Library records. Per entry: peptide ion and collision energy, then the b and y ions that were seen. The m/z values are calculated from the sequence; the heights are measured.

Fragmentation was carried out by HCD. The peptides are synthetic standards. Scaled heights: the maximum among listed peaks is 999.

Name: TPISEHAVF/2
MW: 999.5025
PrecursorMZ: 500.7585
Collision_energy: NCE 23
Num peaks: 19
166.086 250 y1
199.108 120 b2
265.155 130 y2
312.192 70 b3
333.166 50 b6++
336.192 10 y3
368.685 549 b7++
399.224 20 b4
401.708 70 y7++
418.219 999 b8++
450.235 380 y8++
473.251 20 y4
602.293 20 y5
665.325 50 b6
689.325 170 y6
736.362 290 b7
802.409 180 y7
835.431 220 b8
899.462 40 y8

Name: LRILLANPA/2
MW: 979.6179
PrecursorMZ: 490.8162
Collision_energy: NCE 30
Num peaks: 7
187.108 999 y2
270.192 10 b2
301.151 40 y3
496.361 40 b4
609.445 80 b5
680.482 180 b6
794.525 679 b7

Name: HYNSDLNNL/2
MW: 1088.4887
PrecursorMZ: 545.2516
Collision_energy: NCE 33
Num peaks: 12
132.102 70 y1
246.145 90 y2
301.130 350 b2
309.119 30 b5++
415.172 120 b3
422.683 10 b7++
479.704 20 b8++
502.204 120 b4
617.231 999 b5
730.315 330 b6
844.358 220 b7
958.401 60 b8

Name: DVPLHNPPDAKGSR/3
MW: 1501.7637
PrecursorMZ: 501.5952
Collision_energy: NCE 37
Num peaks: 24
175.119 130 y1
215.103 130 b2
224.137 130 y4++
259.656 649 y5++
262.151 30 y2
312.155 40 b3
317.169 10 y6++
319.172 719 y3
365.696 220 y7++
414.222 699 y8++
447.267 160 y4
471.244 150 y9++
518.305 380 y5
539.773 290 y10++
562.298 20 b5
592.807 10 b11++
596.315 50 y11++
633.331 190 y6
644.841 110 y12++
676.341 50 b6
730.384 280 y7
827.437 999 y8
941.480 310 y9
1078.539 30 y10

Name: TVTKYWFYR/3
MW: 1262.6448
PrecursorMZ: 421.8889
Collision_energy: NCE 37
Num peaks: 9
175.119 420 y1
201.123 90 b2
338.182 180 y2
481.748 30 y6++
485.251 310 y3
671.330 589 y4
834.393 999 y5
962.488 70 y6
1063.536 20 y7

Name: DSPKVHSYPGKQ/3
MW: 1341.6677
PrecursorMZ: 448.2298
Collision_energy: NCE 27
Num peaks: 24
147.076 416 y1
203.066 222 b2
215.126 111 y4++
275.171 55 y2
296.658 14 y5++
332.193 42 y3
332.674 180 b6++
376.190 208 b7++
408.704 28 y7++
429.246 874 y4
457.722 125 b8++
458.238 83 y8++
522.285 69 y9++
527.282 28 b5
534.759 42 b10++
570.812 999 y10++
592.309 111 y5
598.807 180 b11++
614.328 14 y11++
664.341 83 b6
679.341 97 y6
751.373 42 b7
816.400 28 y7
914.437 55 b8

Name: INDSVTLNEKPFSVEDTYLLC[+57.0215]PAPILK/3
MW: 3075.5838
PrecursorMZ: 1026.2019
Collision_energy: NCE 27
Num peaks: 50
147.113 70 y1
228.134 140 b2
260.197 130 y2
319.715 10 y6++
343.161 140 b3
373.281 20 y3
399.731 70 y7++
430.193 90 b4
456.273 20 y8++
470.334 589 y4
529.262 90 b5
541.371 70 y5
630.309 80 b6
638.424 999 y6
743.393 70 b7
798.454 929 y7
837.423 30 b15++
857.436 20 b8
894.936 80 b16++
911.538 769 y8
945.460 190 b17++
982.016 70 y17++
986.479 60 b9
1024.622 519 y9
1026.992 80 b18++
1046.063 80 y18++
1083.534 70 b19++
1110.585 40 y19++
1114.574 50 b10
1140.076 20 b20++
1167.606 130 y20++
1187.686 250 y10
1224.148 90 y21++
1274.672 220 y22++
1288.733 100 y11
1324.206 50 y23++
1358.695 40 b12
1367.722 40 y24++
1403.760 130 y12
1425.236 80 y25++
1445.727 30 b13
1482.257 30 y26++
1532.803 120 y13
1544.796 50 b14
1631.871 20 y14
1673.838 40 b15
1718.903 20 y15
1788.865 20 b16
1865.972 20 y16
1963.025 60 y17

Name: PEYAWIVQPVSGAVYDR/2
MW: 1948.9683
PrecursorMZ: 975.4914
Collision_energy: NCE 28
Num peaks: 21
175.119 100 y1
227.103 230 b2
290.146 20 y2
390.166 340 b3
453.209 60 y3
461.203 380 b4
552.278 30 y4
623.315 10 y5
647.282 490 b5
680.336 50 y6
760.366 390 b6
767.368 90 y7
859.435 180 b7
866.437 20 y8
963.489 999 y9
987.493 140 b8
1091.548 450 y10
1190.616 609 y11
1303.700 290 y12
1489.780 120 y13
1560.817 30 y14

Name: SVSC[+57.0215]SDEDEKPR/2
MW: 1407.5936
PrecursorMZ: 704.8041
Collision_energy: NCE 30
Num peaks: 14
187.108 230 b2
272.172 220 y2
274.140 40 b3
400.267 60 y3
529.309 130 y4
568.238 160 y9++
611.754 999 y10++
644.336 70 y5
661.288 80 y11++
773.379 130 y6
888.406 130 y7
975.438 390 y8
1135.468 130 y9
1222.500 470 y10

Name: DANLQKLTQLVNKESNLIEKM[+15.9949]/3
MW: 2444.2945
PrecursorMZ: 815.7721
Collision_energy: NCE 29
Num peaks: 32
166.053 999 y1
187.071 182 b2
294.148 818 y2
301.114 818 b3
414.198 454 b4
423.191 636 y3
536.275 363 y4
542.257 182 b5
554.289 182 y9++
563.317 272 b10++
611.311 363 y10++
649.359 182 y5
660.845 363 y11++
717.387 182 y12++
763.402 272 y6
783.436 636 b7
798.441 363 b14++
831.940 272 y14++
850.434 363 y7
884.484 272 b8
888.482 363 y15++
952.530 454 y16++
955.521 363 b17++
979.477 454 y8
1012.063 454 b18++
1012.542 636 b9
1016.559 454 y17++
1076.584 636 b19++
1125.626 272 b10
1140.632 182 b20++
1221.614 272 y10
1224.695 182 b11